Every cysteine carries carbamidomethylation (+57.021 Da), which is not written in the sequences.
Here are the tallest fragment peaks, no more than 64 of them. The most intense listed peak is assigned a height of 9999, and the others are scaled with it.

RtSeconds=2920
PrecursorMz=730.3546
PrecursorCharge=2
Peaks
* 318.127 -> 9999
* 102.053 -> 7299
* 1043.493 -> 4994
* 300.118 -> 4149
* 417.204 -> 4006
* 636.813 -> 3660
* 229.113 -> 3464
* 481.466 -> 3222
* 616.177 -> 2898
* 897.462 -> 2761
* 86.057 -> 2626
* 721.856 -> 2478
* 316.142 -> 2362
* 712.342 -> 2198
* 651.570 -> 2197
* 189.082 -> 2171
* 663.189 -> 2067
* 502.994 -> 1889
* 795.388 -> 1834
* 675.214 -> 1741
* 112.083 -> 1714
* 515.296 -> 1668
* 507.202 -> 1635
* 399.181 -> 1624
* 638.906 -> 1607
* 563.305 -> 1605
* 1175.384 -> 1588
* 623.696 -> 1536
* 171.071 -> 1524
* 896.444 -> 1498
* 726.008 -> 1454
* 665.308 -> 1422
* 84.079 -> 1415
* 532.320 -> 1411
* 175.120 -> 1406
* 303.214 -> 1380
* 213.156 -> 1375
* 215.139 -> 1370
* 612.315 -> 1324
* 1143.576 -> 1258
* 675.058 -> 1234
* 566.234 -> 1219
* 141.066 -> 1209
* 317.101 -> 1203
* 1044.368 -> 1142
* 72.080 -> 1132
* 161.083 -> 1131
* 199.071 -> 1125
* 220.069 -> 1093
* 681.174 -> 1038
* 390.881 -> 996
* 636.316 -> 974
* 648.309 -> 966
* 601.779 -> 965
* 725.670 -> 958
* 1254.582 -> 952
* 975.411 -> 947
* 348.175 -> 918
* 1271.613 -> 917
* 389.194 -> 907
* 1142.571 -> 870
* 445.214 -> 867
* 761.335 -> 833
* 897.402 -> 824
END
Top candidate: TSEVFTFDTQ(deam)KR, probability 35%
Observed mass: 1458.695 Da
Interpreted peaks:
* 318.127 = b3
* 102.053 = immonium E
* 1043.493 = y8
* 300.118 = b3-H2O
* 417.204 = b4
* 721.856 = prec-NH3^2+
* 795.388 = y6
* 515.296 = y4-H2O
* 399.181 = b4-H2O
* 896.444 = y7
* 665.308 = b6
* 84.079 = immonium K-NH3
* 175.120 = y1
* 303.214 = y2
* 72.080 = immonium V
* 636.316 = y10^2+
* 1254.582 = y10-NH3
* 1271.613 = y10
* 389.194 = y6-H2O^2+
* 1142.571 = y9

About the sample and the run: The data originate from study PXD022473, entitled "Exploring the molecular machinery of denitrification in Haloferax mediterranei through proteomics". The analysed material came from Haloferax mediterranei ATCC 33500. The study characterises the membrane proteome of the haloarchaeon Haloferax mediterranei grown anaerobically with nitrate (denitrifying conditions). Membranes were solubilised with Triton X-100 into micelles, which were enriched for denitrification enzymes by two anion-exchange chromatography steps, and the crude extract and eluates were analysed by LC-MS/MS. The sample: strain: R-4 (ATCC 33500); material: membrane fraction (detergent micelles); genotype: wild type; treatment: anaerobic with 50 mM nitrate (denitrifying); time: 6 days anaerobic incubation; medium: 20% salt water with 0.5% yeast extract; extract: Triton X-100 solubilised membrane proteins; method: reversed-phase peptide LC, positive ESI QTOF, Auto MS/MS. Cleaved with trypsin. Peptides were fragmented with CID.